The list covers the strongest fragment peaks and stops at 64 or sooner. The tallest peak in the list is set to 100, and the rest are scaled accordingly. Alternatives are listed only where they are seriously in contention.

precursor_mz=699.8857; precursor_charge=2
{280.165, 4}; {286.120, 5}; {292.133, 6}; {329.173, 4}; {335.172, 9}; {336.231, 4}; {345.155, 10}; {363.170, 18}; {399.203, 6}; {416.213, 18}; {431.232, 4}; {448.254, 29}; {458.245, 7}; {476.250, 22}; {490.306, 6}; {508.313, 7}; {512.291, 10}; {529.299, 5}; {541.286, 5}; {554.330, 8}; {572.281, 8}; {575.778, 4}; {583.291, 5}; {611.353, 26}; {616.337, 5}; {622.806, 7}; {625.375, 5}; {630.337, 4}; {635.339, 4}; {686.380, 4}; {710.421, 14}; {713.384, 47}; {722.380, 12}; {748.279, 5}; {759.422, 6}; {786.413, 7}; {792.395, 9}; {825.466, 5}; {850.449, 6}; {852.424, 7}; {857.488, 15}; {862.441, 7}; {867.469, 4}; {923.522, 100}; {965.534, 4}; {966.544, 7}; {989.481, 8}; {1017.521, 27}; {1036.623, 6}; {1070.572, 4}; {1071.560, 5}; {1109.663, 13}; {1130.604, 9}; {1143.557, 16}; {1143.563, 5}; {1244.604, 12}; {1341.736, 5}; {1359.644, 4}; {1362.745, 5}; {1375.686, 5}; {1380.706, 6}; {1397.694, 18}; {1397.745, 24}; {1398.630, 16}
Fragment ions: 416.213 y3 | 529.299 y4 | 616.337 y5 | 713.384 y6 | 923.522 y8 | 1036.623 y9 | 554.330 y10++ | 292.133 b3 | 363.170 b4 | 476.250 b5 | 686.380 b7 | 345.155 b4-H2O | 458.245 b5-H2O | 965.534 b10-H2O | 335.172 a4 | 448.254 a5 | 508.313 internal PIPSL
Proposed sequence: FGSAIPIPSLPD(cam)K
ID confidence: 0.60
Runners-up: FGSAIPIPSLPDK(cam) [0.10]
Localization is not certain.
Precursor neutral mass: 1397.757 Da

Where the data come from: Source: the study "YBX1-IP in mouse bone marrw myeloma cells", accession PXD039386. Taxonomy: Mus musculus. Experimental condition: material: bone marrow myeloma cells; treatment: immunoprecipitation with anti-YBX1 antibody; extract: YBX1 immunoprecipitate, in-gel trypsin digest. Protease used: trypsin. Recorded with CID fragmentation (instrument: Q Exactive HF).